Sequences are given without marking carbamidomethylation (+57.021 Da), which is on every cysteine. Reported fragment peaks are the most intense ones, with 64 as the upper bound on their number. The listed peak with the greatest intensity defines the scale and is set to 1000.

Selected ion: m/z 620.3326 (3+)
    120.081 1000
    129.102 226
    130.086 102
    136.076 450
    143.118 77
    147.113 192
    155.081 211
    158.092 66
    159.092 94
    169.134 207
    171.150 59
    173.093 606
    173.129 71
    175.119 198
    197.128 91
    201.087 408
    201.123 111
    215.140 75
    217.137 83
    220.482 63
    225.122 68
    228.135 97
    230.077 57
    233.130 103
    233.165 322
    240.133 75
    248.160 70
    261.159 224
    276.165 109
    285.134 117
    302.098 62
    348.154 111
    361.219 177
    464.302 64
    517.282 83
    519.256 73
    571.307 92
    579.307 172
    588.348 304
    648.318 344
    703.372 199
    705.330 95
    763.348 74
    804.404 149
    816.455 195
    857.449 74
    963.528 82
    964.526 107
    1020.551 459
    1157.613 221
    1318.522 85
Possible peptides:
  AEFLLQHGFIDNIVSR - 99%
Elemental formula: C85H131N23O24; Mass error: +1.2 ppm; Bond coverage: 10 of 15; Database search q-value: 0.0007; Neutral mass: 1857.976 Da; Stretches of unproven order: A1-E2, L4-Q6, N12-I13, V14-S15
Peaks accounted for:
120.081 → imm F
173.093 → a2
1020.551 → y9
201.087 → b2
233.165 → FL-CO internal
588.348 → y5
261.159 → FL internal
1157.613 → y10
703.372 → y6
175.119 → y1
816.455 → y7
361.219 → y3
579.307 → y10^2+
348.154 → b3
228.135 → NI internal
963.528 → y8
158.092 → y1-NH3
230.077 → DN internal

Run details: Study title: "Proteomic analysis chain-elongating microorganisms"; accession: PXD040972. Conditions of this sample: organism: Clostridium kluyveri-dominated enrichment culture; material: cell pellet; medium: mineral medium. Protease for the digest: trypsin. Instrument: Q Exactive (fragmentation by HCD).